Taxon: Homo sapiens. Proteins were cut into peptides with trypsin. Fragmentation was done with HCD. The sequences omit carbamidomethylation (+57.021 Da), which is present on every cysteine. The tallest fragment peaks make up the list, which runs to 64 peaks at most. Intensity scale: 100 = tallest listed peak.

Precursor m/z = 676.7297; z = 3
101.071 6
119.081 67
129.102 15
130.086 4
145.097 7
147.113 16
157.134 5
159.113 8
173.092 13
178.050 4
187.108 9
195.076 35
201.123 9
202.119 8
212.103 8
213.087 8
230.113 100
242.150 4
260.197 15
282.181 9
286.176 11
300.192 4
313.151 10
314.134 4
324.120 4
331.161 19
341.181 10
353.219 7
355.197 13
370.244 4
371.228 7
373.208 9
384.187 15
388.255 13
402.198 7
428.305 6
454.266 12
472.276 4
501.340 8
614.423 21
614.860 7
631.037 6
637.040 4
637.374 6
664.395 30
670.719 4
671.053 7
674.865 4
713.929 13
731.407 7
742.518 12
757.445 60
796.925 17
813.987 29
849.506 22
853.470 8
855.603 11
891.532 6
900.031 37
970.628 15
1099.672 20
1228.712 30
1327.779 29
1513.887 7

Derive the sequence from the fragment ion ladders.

The precursor is at m/z 676.7297, its charge is 3+, and its neutral mass is 2027.167 Da.

The y series goes from the C-terminus, and its starting value is water plus a proton (19.018):
y1 147.113: +128.095 = K
y2 260.197: +113.084 = L/I
y3 388.255: +128.058 = Q
y4 501.340: +113.085 = L/I
y5 614.423: +113.083 = L/I
y6 742.518: +128.095 = K
y7 855.603: +113.085 = L/I
y8 970.628: +115.025 = D
y9 1099.672: +129.044 = E
y10 1228.712: +129.040 = E
y11 1327.779: +99.067 = V
y13 1513.887: +186.108 = tentatively S + V, order unknown
Gap from the last y ion to MH+: 514.29 = a gap that this step does not resolve

The b series goes from the N-terminus, and its starting value is a proton (1.007):
b2 230.113: +229.106 = tentatively Q + T, order unknown
b3 331.161: +101.048 = T
b4 402.198: +71.037 = A

From b 402.198, y 1513.887 and the neutral mass: 113.10 = L/I

These steps get as far as [229.106]TAL[186.108]VEEDLKLLQLK, leaving the gaps open. I and L are not distinguished.

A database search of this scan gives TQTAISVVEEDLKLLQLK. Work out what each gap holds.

The gap of 229.106 is TQ, calculated 229.106.
The gap of 186.108 is SV, calculated 186.100.
Peptide mass: 2027.151 Da (calculated).

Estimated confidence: 99%
Peak identities:
mz,ion
101.071,imm. Q
129.102,y1-H2O
130.086,y1-NH3
145.097,int TA-CO
147.113,y1
159.113,int SV-CO
173.092,int TA
187.108,int SV
201.123,int IS
202.119,a2
212.103,b2-H2O
213.087,b2-NH3
230.113,b2
242.150,int LQ
260.197,y2
282.181,int ISV-H2O
286.176,int TAI
300.192,int ISV
313.151,b3-H2O
314.134,b3-NH3
331.161,b3
370.244,y3-H2O
371.228,y3-NH3
373.208,int TAIS
384.187,b4-H2O
388.255,y3
402.198,b4
428.305,y7++
501.340,y4
614.423,y5
614.860,y10++
664.395,y11++
670.719,parent-H2O+++
671.053,parent-NH3+++
713.929,y12++
742.518,y6
757.445,y13++
813.987,y14++
849.506,y15++
855.603,y7
900.031,y16++
970.628,y8
1099.672,y9
1228.712,y10
1327.779,y11
1513.887,y13